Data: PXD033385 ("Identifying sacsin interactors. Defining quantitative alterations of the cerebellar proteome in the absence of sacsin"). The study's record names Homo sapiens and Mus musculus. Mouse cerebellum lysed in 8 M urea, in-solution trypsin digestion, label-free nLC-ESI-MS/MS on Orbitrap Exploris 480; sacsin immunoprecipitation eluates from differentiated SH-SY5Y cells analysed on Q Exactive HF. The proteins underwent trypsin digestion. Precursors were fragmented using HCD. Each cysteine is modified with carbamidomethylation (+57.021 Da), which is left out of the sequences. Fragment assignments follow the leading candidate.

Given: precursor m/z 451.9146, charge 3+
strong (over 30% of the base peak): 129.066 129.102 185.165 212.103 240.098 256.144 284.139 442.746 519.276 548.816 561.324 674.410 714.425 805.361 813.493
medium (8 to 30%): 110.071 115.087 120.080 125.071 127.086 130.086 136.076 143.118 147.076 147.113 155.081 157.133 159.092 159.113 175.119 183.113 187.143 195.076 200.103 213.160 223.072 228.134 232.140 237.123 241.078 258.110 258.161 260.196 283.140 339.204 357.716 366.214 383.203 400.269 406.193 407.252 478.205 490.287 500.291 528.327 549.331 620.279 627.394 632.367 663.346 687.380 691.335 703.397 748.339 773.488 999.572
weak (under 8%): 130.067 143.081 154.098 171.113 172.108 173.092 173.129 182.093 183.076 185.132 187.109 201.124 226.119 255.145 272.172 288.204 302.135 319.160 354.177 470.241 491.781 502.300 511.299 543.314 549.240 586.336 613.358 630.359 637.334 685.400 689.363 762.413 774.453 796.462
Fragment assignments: y1 +K 147.113; y3 +PR 400.269; y4 +Q 528.327; y5 +V 627.394; y6 +S 714.425; y6++ 357.716; y7 +V 813.493; y7++ 407.252; y8 +W 999.572; y8++ 500.291; y9++ +P 548.816; y9+++ 366.214; b2 +EQ 258.110; y1-H2O 129.102; y1-NH3 130.086; y4-NH3 511.299; y7-NH3 796.462; y8-NH3++ 491.781; b2-H2O 240.098; int. PWVS 470.241; W immonium 159.092
Peptide matches:
1. EQPWVSVQPRK (99%)
Mods: none; Monoisotopic mass: 1352.7201 Da; Precursor mass error: +1.4 ppm; Intensity explained: 30%; Bonds covered: 8 of 10; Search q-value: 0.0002; Residues whose order the peaks leave open: E1-Q2, P9-R10